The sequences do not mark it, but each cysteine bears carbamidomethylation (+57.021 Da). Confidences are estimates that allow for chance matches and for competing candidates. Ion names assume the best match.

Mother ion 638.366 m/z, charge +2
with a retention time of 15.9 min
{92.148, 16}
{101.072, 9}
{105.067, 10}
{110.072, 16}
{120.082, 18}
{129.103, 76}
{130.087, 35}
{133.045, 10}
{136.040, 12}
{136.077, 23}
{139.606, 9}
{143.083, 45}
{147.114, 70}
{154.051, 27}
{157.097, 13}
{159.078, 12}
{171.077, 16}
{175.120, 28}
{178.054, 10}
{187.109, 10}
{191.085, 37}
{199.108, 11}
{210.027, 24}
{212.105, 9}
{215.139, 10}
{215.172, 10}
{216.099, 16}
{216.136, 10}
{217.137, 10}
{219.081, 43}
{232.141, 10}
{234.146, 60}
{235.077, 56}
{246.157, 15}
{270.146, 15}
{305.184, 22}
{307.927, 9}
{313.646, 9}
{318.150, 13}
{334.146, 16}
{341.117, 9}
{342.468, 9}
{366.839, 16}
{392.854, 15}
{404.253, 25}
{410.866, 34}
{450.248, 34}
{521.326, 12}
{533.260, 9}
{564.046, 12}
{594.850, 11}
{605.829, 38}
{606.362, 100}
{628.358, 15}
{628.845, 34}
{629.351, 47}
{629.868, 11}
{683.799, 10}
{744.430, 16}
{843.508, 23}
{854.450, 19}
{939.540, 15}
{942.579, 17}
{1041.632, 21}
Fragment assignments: y1 at 147.114, y2 at 234.146, y3 at 305.184, y4 at 404.253, y8 at 843.508, y9 at 942.579, y10++ at 521.326, y11++ at 594.850, b2 at 235.077, b3 at 334.146, y1-H2O at 129.103, y1-NH3 at 130.087, y2-H2O at 216.136, b2-CH4SO at 171.077, b3-CH4SO at 270.146, b8-H2O at 854.450, parent-CH4SO++ at 606.362, parent-H2O++ at 629.351
Sequence: SM(ox)VVVRPSVASK
Match probability: 99%
Formula: C54H98N16O17S | Monoisotopic mass: 1274.7017 Da | Share of listed intensity explained: 44% | Bonds covered: 8 of 11 | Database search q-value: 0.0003 | Protein: Nucleoprotein (NP, A0A6G9JWQ2) | Taxon: Influenza B | Measured neutral mass: 1274.717 Da | Stretches of unproven order: V5-S8

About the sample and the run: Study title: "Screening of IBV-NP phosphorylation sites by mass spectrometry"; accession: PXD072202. The study's record names Influenza B virus and Influenza B virus (B/Yamanashi/61/2008). The study asks how the cellular phosphatase PPM1G regulates influenza virus nucleoprotein (NP) phosphorylation, polymerization and degradation during viral replication. This dataset is a single in-gel digest run used to map phosphorylation sites on influenza B virus NP. Conditions of this sample: strain: B/Yamanashi/61/2008; extract: in-gel tryptic digest. The proteins had been digested by trypsin. The experiment used Q Exactive as its mass spectrometer.